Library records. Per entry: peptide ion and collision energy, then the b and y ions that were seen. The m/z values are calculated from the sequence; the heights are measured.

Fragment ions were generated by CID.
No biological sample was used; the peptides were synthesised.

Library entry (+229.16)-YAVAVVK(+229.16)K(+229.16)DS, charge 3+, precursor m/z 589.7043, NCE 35
393.234 624 b1
464.271 624 b2
468.300 250 y4^2
517.834 250 y5^2
563.339 500 b3
567.368 250 y6^2
578.335 250 y3
595.389 375 b7^2
602.887 749 y7^2
634.376 500 b4
652.421 500 y8^2
687.940 999 y9^2
733.445 375 b5
832.513 250 b6
935.593 125 y4
1034.661 125 y5

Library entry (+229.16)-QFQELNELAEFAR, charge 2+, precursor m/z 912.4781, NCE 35
358.229 729 b1
393.224 420 y3
505.297 450 b2
522.267 220 y4
593.304 290 y5
633.356 519 b3
706.388 779 y6
733.867 10 y12^2
762.398 999 b4
835.431 240 y7
875.482 639 b5
949.474 440 y8
989.525 350 b6
1062.558 779 y9
1118.568 819 b7
1191.600 549 y10
1231.652 400 b8
1302.689 549 b9
1319.659 450 y11
1431.732 569 b10
1466.727 929 y12
1578.800 200 b11
1649.837 270 b12

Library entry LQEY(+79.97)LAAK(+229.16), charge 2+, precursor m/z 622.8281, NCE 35
242.150 140 b2
371.193 100 b3
376.276 839 y1
447.313 999 y2
502.257 190 y6^2
518.350 679 y3
566.286 90 y7^2
614.222 490 b4
631.434 340 y4
727.306 290 b5
798.343 410 b6
869.380 370 b7
874.464 270 y5
1003.506 290 y6

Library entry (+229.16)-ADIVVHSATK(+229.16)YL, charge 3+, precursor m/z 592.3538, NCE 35
301.207 18 b1
377.239 18 y4^2
416.234 193 b2
432.761 508 b6^2
476.277 579 b7^2
511.795 175 b8^2
524.803 456 y7^2
529.318 175 b3
562.319 140 b9^2
574.337 105 y8^2
628.387 421 b4
652.423 175 y3
680.414 158 y10^2
727.455 999 b5
737.927 53 y11^2
753.471 421 y4
824.508 386 y5
864.514 35 b6
911.540 596 y6
1048.599 53 y7

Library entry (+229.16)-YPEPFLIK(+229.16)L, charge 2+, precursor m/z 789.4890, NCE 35
358.268 10 y4^2
393.234 430 b1
480.328 30 y6^2
489.360 160 y2
490.286 40 b2
593.376 20 y8^2
602.444 110 y3
619.329 270 b3
715.528 70 y4
716.382 20 b4
723.942 320 b8^2
862.596 20 y5
863.450 50 b5
959.649 460 y6
976.534 80 b6
1088.692 30 y7
1089.618 90 b7
1185.745 999 y8

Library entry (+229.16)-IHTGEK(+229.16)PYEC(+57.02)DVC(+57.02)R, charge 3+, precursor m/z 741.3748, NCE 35
335.150 20 y2
343.254 180 b1
384.216 10 b5^2
434.218 569 y3
480.313 110 b2
549.245 120 y4
549.721 30 y8^2
562.845 310 b6^2
581.361 60 b3
611.371 30 b7^2
638.382 50 b4
692.903 140 b8^2
709.276 490 y5
728.350 340 y9^2
757.424 190 b9^2
767.425 170 b5
792.871 30 y10^2
821.382 220 y11^2
837.440 20 b10^2
838.318 70 y6
871.906 340 y12^2
894.953 999 b11^2
940.435 470 y13^2
944.487 170 b12^2
1001.382 30 y7
1024.503 270 b13^2
1098.434 300 y8
1124.683 30 b6
1455.692 20 y9
1641.756 20 y11

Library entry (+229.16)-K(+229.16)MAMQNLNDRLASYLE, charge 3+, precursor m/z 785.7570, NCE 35
261.145 62 y2
294.218 42 b1^2
359.738 62 b2^2
395.257 104 b3^2
460.777 146 b4^2
511.240 83 y4
524.806 146 b5^2
582.277 229 y5
587.428 62 b1
597.312 21 y10^2
638.370 354 b7^2
695.361 104 y6
718.469 42 b2
752.904 520 b9^2
789.506 21 b3
830.955 104 b10^2
851.462 271 y7
887.497 104 b11^2
920.546 62 b4
923.016 395 b12^2
966.489 604 y8
1048.605 999 b5
1080.532 125 y9
1104.605 312 b15^2
1193.616 62 y10
1307.659 62 y11
1435.718 21 y12
1504.802 42 b9

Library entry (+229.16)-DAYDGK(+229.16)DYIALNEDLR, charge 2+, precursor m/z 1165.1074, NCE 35
345.197 40 b1
403.230 30 y3
416.234 50 b2
579.298 50 b3
646.315 40 y5
693.851 40 b8^2
694.325 539 b4
751.346 20 b5
759.400 50 y6
785.911 30 b10^2
818.449 999 y12^2
830.437 150 y7
842.453 10 b11^2
875.962 50 y13^2
899.475 30 b12^2
943.521 50 y8
957.494 30 y14^2
963.996 20 b13^2
993.013 629 y15^2
1021.510 70 b14^2
1078.052 140 b15^2
1106.584 689 y9
1108.604 80 b6
1221.611 70 y10
1223.631 519 b7
1386.694 70 b8
1499.778 80 b9
1570.815 50 b10
1635.890 460 y12
1683.899 40 b11
1750.917 30 y13
1797.942 20 b12
1913.981 20 y14
1926.985 30 b13
1985.018 40 y15

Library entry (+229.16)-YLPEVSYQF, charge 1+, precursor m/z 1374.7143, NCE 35
393.234 90 b1
506.318 450 b2
603.370 20 b3
643.309 20 y5
732.413 509 b4
831.481 599 b5
869.404 350 y7
918.513 410 b6
982.488 180 y8
1081.577 360 b7
1209.635 999 b8

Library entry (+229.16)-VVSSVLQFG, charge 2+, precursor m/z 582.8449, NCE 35
223.108 363 y2
351.166 227 y3
428.307 91 b2
464.250 136 y4
515.339 45 b3
563.319 45 y5
701.440 454 b5
814.524 363 b6
942.582 999 b7

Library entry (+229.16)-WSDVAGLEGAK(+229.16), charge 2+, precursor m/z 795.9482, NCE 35
376.276 160 y1
416.250 130 b1
447.313 50 y2
503.282 80 b2
504.334 410 y3
618.308 999 b3
633.377 190 y4
717.377 340 b4
746.461 80 y5
788.414 170 b5
803.482 210 y6
845.435 140 b6
874.520 330 y7
958.520 170 b7
973.588 779 y8
1087.562 320 b8
1088.615 200 y9
1144.584 60 b9
1175.647 280 y10
1215.621 110 b10

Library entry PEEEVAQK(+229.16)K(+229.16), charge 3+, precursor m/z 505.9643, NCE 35
227.103 100 b2
356.145 80 b3
367.270 140 y2^2
376.276 150 y1
431.300 260 y3^2
466.818 809 y4^2
485.188 210 b4
516.352 290 y5^2
570.809 150 b8^2
580.874 290 y6^2
584.256 100 b5
645.395 999 y7^2
655.293 40 b6
709.916 260 y8^2
783.352 20 b7

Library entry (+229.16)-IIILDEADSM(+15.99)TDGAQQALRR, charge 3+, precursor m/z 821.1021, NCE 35
343.254 77 b1
450.262 999 y8^2
456.338 77 b2
569.422 77 b3
643.400 692 y5
675.333 307 y12^2
682.506 77 b4
768.365 77 y14^2
771.458 154 y6
797.533 307 b5
832.886 77 y15^2
899.517 77 y8
926.576 154 b6
946.942 77 y17^2
997.613 77 b7
1003.484 77 y18^2
1060.026 230 y19^2
1112.640 461 b8
1144.094 154 b19^2
1562.782 77 b12